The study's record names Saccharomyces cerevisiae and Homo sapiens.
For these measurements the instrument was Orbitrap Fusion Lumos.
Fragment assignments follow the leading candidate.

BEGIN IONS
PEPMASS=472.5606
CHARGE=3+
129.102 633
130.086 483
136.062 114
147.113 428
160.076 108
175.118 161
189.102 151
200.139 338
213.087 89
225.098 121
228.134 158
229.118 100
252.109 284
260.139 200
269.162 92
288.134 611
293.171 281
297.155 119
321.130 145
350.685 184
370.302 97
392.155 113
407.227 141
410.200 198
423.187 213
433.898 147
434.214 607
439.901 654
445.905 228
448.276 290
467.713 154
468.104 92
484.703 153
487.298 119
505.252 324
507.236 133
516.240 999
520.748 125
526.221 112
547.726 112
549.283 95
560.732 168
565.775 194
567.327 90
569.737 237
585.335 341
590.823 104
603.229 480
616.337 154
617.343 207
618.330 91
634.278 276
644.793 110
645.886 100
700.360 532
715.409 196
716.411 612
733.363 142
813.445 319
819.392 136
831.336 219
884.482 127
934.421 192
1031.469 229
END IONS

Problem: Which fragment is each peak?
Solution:
ion	m/z
precursor-H3PO4 3+	439.901
y1-H2O	129.102
b4-H3PO4	434.214
y6	700.360
y1-NH3	130.086
b5	603.229
y1	147.113
y5	585.335
b5-H3PO4	505.252
y7	813.445
y4	448.276
b2	252.109
y5 2+	293.171
b10-H2O 2+	569.737
b7	831.336
y6 2+	350.685
b8 2+	484.703
b3-H3PO4	321.130
b7-H3PO4	733.363
y7 2+	407.227
y8	884.482
b9-H2O 2+	526.221
y11-H3PO4 2+	590.823
LD internal	229.118
b6-H3PO4	618.330
y5-H2O	567.327

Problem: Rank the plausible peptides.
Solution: HNS[+79.9663]LALDHTSLK
Reliability: 99%
Lower-ranked matches: -